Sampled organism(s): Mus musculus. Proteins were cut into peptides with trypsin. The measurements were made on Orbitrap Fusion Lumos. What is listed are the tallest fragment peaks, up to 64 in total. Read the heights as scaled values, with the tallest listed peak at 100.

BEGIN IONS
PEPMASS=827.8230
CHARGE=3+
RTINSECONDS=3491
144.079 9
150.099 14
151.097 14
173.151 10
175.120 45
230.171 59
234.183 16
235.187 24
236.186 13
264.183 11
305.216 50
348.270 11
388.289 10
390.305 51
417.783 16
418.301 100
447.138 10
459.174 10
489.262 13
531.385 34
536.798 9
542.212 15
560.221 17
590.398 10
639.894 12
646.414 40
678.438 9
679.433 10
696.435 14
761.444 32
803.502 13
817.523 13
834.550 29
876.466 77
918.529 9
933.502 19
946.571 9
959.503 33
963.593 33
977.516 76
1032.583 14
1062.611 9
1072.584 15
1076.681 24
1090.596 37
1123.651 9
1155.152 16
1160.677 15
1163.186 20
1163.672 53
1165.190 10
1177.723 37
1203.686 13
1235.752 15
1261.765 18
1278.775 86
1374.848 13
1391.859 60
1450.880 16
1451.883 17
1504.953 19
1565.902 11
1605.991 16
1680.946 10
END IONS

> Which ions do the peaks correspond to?
175.120 y_1 +R, 834.550 y_4 +NLK[TMTpro], 417.783 y_4++, 963.593 y_5 +E, 1076.681 y_6 +L, 1177.723 y_7 +T, 1278.775 y_8 +T, 639.894 y_8++, 1391.859 y_9 +I, 696.435 y_9++, 1504.953 y_10 +I, 1605.991 y_11 +T, 803.502 y_11++, 918.529 y_13++ +DD, 1032.583 y_15++ +LD, 418.301 b_1 +[TMTpro]-I, 531.385 b_2 +L, 646.414 b_3 +D, 761.444 b_4 +D, 876.466 b_5 +D, 977.516 b_6 +T, 1090.596 b_7 +I, 1203.686 b_8 +I, 590.398 y_2-NH3, 817.523 y_4-NH3, 946.571 y_5-NH3, 1261.765 y_8-NH3, 1374.848 y_9-NH3, 959.503 b_6-H2O, 1072.584 b_7-H2O, 390.305 a_1, 1062.611 a_7, 447.138 int DDDT, 459.174 int LDDD, 305.216 cleaved tag

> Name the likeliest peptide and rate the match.
1. [TMTpro]-ILDDDTIITTLENLK[TMTpro]R, probability 0.99

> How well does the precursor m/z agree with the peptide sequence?
Error +5.0 ppm vs. calculated m/z 827.8188.

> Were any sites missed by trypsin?
1, after K15.

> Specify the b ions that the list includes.
b1, b2, b3, b4, b5, b6, b7 and b8.